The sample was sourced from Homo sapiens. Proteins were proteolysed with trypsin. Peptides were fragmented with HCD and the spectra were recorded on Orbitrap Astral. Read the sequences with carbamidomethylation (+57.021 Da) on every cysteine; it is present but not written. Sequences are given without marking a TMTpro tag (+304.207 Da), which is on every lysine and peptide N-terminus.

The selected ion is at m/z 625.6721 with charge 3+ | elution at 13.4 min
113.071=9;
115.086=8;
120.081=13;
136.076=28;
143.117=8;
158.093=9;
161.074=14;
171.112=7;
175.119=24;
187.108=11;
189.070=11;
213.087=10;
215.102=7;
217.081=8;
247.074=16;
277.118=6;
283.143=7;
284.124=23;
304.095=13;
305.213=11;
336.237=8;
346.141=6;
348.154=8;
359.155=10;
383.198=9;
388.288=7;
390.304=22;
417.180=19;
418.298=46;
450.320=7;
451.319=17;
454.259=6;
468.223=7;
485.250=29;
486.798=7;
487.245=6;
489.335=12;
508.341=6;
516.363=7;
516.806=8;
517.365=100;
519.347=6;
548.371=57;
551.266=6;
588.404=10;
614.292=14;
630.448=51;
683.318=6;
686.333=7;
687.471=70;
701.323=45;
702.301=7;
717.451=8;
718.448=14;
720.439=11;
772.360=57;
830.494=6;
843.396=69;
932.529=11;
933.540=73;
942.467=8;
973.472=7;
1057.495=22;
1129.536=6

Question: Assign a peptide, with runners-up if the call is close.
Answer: IVIGMDVAASEFYR [99%]

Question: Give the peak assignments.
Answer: [(175.119, "y1"), (485.250, "y3"), (614.292, "y4"), (701.323, "y5"), (772.360, "y6"), (843.396, "y7"), (942.467, "y8"), (1057.495, "y9"), (418.298, "b1"), (517.365, "b2"), (630.448, "b3"), (687.471, "b4"), (933.540, "b6"), (158.093, "y1-NH3"), (468.223, "y3-NH3"), (683.318, "y5-H2O"), (390.304, "a1"), (143.117, "internal IG-CO"), (161.074, "internal GM-CO"), (171.112, "internal IG"), (187.108, "internal DV-CO"), (189.070, "internal GM"), (215.102, "internal DV"), (217.081, "internal SE"), (247.074, "internal MD"), (277.118, "internal EF"), (304.095, "internal GMD"), (346.141, "internal MDV"), (359.155, "internal AASE"), (417.180, "internal IGMD"), (120.081, "immonium F"), (136.076, "immonium Y"), (305.213, "tag ion")]

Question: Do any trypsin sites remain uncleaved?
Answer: The peptide contains none.

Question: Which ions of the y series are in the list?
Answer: y1, y3, y4, y5, y6, y7, y8 and y9.

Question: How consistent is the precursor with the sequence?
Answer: Expected m/z 625.6717; deviation +0.6 ppm.

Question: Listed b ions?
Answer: b1, b2, b3, b4 and b6.